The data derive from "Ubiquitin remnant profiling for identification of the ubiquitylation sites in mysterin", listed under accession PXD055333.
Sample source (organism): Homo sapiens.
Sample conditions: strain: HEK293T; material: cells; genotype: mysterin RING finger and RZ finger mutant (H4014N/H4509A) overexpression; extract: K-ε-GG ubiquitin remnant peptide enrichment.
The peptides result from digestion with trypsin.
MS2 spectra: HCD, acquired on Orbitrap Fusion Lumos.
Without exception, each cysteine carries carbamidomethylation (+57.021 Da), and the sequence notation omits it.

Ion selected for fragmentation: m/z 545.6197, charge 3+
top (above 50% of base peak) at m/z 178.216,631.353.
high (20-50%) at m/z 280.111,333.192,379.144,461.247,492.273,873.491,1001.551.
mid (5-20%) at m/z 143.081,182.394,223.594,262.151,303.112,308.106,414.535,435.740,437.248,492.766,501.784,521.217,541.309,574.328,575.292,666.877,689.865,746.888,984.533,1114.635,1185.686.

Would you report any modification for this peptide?
Yes, it has a diglycine remnant of ubiquitin on K8.

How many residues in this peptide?
It has 14 residues.

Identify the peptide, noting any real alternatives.
AACFAIQK[GG]GLQASR
Match confidence: 99%
Runners-up: none close

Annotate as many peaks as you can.
143.08  b2
262.15  y2
280.11  int CF-CO
303.11  b3
308.11  int CF
333.19  y3
379.14  int ACF
437.25  y7++
461.25  y4
492.27  y8-H2O++
492.77  y8-NH3++
521.22  b5
541.31  int IQK[GG]G
574.33  y5
631.35  y6
666.88  y11++
746.89  y12++
873.49  y7
1001.55  y8
1114.64  y9

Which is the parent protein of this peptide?
Serine palmitoyltransferase 1 (SPTLC1, O15269), residues 190 to 203.

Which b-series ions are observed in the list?
b2, b3 and b5.

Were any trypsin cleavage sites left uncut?
Missed cleavages: none.

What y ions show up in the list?
y2, y3, y4, y5, y6, y7, y8, y9, y11 and y12.